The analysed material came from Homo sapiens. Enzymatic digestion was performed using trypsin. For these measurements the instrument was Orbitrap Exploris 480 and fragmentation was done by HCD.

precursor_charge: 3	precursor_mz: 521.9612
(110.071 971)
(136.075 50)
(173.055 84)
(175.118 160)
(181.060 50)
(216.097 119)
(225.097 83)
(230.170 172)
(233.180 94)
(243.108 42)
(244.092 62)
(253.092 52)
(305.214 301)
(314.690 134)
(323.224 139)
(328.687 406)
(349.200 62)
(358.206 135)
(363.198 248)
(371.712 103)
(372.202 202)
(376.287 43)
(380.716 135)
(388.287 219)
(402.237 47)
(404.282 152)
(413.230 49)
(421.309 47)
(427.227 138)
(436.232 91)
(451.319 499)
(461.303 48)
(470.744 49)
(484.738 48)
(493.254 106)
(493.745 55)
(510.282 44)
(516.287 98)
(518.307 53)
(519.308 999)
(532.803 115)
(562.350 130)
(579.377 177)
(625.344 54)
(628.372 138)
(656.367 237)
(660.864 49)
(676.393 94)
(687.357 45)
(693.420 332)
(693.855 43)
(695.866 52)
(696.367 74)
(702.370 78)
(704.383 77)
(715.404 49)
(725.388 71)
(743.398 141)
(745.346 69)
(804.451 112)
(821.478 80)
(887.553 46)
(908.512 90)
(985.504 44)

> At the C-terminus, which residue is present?
Lysine, i.e. K.

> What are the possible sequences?
[TMTpro]-VDHSQNQK[TMTpro]
Estimated probability: 99%

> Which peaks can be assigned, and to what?
imm H = 110.071, internal SQ = 216.097, internal HS = 225.097, internal QN = 243.108, internal DH = 253.092, cleaved tag = 305.214, b3++ = 328.687, b4-H2O++ = 363.198, b4++ = 372.202, a1 = 376.287, b1 = 404.282, b5-H2O++ = 427.227, b5++ = 436.232, y1 = 451.319, b6-NH3++ = 484.738, b6++ = 493.254, prec-NH3+++ = 516.287, b2 = 519.308, y2-NH3 = 562.350, y2 = 579.377, a3 = 628.372, b3 = 656.367, y3-NH3 = 676.393, y3 = 693.420, a4 = 715.404, b4-H2O = 725.388, b4 = 743.398, y4-NH3 = 804.451, y4 = 821.478, y5 = 908.512, b6 = 985.504

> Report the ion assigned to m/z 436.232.
The peak at m/z 436.232 is assigned to b5++, which represents the first 5 residues (VDHSQ), charge 2+.